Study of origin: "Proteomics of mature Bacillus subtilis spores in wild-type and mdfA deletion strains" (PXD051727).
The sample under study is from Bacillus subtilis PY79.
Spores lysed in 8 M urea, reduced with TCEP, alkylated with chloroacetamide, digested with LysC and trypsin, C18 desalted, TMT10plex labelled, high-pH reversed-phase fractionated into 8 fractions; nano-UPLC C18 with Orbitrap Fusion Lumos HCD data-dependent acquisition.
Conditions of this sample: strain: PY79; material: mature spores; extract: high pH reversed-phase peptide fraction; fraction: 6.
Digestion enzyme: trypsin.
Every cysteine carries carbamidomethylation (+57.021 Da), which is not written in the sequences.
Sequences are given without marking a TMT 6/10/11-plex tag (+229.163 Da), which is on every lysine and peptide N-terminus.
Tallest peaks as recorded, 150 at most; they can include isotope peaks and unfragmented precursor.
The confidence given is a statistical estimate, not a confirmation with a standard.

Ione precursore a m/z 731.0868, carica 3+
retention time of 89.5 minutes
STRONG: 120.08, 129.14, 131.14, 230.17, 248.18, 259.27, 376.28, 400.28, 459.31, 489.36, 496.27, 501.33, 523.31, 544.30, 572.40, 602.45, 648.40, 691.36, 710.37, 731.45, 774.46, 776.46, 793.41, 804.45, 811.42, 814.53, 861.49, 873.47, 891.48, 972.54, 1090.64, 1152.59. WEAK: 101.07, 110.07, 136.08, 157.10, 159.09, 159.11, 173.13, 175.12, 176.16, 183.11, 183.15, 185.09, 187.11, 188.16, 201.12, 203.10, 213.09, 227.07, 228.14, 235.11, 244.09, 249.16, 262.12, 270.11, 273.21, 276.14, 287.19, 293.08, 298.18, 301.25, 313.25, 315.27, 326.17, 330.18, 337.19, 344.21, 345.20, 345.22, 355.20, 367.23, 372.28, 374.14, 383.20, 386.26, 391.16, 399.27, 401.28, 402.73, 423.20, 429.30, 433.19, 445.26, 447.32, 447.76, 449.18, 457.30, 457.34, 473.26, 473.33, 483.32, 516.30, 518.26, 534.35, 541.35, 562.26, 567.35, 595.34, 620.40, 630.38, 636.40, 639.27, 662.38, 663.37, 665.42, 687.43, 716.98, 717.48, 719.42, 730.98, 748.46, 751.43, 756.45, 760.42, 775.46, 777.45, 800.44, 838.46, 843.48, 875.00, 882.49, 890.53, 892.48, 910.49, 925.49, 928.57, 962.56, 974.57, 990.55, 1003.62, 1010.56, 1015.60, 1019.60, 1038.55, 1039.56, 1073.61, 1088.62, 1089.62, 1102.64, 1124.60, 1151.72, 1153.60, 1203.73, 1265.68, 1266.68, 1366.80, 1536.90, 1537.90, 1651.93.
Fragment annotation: [(376.28, "y1 +K"), (489.36, "y2 +L"), (602.45, "y3 +L"), (717.48, "y4 +D"), (814.53, "y5 +P"), (928.57, "y6 +N"), (1015.60, "y7 +S"), (1102.64, "y8 +S"), (345.20, "b1 +N[+0.9840]"), (473.26, "b3 +GA"), (544.30, "b4 +A"), (691.36, "b5 +F"), (804.45, "b6 +I"), (891.48, "b7 +S"), (990.55, "b8 +V"), (873.47, "b7-H2O"), (972.54, "b8-H2O"), (445.26, "a3"), (516.30, "a4"), (663.37, "a5"), (776.46, "a6"), (962.56, "a8"), (326.17, "int PDL"), (120.08, "immonium F"), (230.17, "tag ion"), (129.14, "tag reporter"), (131.14, "tag reporter"), (777.45, "a6 isotope"), (892.48, "b7 isotope")]
Matches:
* N[+0.9840]GAAFISVVSSNPDLLK [medium, 70%]
* anything else [very low, 30%]
Precursor neutral mass: 2190.239 Da